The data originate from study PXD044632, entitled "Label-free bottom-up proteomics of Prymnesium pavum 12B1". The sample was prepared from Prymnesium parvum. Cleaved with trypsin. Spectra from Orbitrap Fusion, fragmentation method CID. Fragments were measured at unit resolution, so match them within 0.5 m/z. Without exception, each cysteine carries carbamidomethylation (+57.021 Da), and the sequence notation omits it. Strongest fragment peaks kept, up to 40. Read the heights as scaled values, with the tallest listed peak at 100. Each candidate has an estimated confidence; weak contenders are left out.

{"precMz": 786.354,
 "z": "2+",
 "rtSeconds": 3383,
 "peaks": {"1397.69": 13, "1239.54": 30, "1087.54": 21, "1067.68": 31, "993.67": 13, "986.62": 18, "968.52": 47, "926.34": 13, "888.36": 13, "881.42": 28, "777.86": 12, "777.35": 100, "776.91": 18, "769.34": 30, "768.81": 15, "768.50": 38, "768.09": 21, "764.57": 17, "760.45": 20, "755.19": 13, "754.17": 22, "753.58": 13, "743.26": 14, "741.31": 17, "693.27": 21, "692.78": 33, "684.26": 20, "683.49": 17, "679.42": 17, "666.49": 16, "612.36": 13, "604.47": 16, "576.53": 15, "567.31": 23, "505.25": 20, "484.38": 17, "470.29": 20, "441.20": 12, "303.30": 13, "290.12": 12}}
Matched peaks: 290.12 y2 +DR, 567.31 y4 +NY, 666.49 y5 +V, 881.42 y7 +SQ, 441.20 y7 2+, 968.52 y8 +S, 1067.68 y9 +V, 1239.54 y11 +GD, 505.25 b5, 604.47 b6 +V, 1397.69 b13, 760.45 b8-H2O, 888.36 b9-H2O, 777.35 precursor-H2O 2+
Top hit: FGQGDVSSQVNYDR 99%
Calculated mass: 1570.7012 Da
Source protein: Peptidase A1 domain-containing protein (AB1Y20_018689, A0AB34JT66)
Taxon: Prymnesium parvum
Measured neutral mass: 1570.693 Da
Order taken from the database: F1-Q3, G4-D5, S8-Q9, N11-Y12